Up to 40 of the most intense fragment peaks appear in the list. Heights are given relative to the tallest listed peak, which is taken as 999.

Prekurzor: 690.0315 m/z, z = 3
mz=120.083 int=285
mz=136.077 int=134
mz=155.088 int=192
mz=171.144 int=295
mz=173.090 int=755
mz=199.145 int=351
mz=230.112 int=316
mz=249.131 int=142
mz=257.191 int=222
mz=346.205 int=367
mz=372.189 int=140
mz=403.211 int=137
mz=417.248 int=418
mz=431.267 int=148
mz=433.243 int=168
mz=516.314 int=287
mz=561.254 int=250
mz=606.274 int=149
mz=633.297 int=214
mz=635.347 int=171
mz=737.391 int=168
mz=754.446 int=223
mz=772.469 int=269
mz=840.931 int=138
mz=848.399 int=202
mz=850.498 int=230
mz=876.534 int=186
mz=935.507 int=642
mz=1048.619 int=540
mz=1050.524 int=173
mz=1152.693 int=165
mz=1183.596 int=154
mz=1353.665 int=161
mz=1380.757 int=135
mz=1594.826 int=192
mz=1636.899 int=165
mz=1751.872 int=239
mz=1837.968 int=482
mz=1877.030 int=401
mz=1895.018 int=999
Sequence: VVFAVKQYISKMIEDSGPG
Probability correct: 99%
Mods: none; Theoretical neutral mass: 2067.0711 Da; Precursor error: +0.8 ppm; Share of listed intensity explained: 48%; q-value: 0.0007; From protein: Vacuolar protein sorting-associated protein 45 (VPS45, Q9NRW7); Organism: Homo sapiens; Stretches of unproven order: K6-Q7, S10-I13, P18-G19
Annotation:
mz=120.083 int=285 = imm F
mz=136.077 int=134 = imm Y
mz=155.088 int=192 = n/a
mz=171.144 int=295 = a2
mz=173.090 int=755 = y2
mz=199.145 int=351 = b2
mz=230.112 int=316 = y3
mz=249.131 int=142 = n/a
mz=257.191 int=222 = n/a
mz=346.205 int=367 = b3
mz=372.189 int=140 = n/a
mz=403.211 int=137 = n/a
mz=417.248 int=418 = b4
mz=431.267 int=148 = n/a
mz=433.243 int=168 = n/a
mz=516.314 int=287 = b5
mz=561.254 int=250 = n/a
mz=606.274 int=149 = n/a
mz=633.297 int=214 = n/a
mz=635.347 int=171 = n/a
mz=737.391 int=168 = n/a
mz=754.446 int=223 = b13^2
mz=772.469 int=269 = b7
mz=840.931 int=138 = n/a
mz=848.399 int=202 = n/a
mz=850.498 int=230 = n/a
mz=876.534 int=186 = n/a
mz=935.507 int=642 = b8
mz=1048.619 int=540 = b9
mz=1050.524 int=173 = n/a
mz=1152.693 int=165 = n/a
mz=1183.596 int=154 = n/a
mz=1353.665 int=161 = n/a
mz=1380.757 int=135 = n/a
mz=1594.826 int=192 = n/a
mz=1636.899 int=165 = b14
mz=1751.872 int=239 = b15
mz=1837.968 int=482 = n/a
mz=1877.030 int=401 = n/a
mz=1895.018 int=999 = n/a

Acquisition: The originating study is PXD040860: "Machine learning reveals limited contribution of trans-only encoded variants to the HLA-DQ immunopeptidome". Sample species: Homo sapiens. The spectra come from peptides that were not subjected to protease digestion. The instrument used was TripleTOF 5600.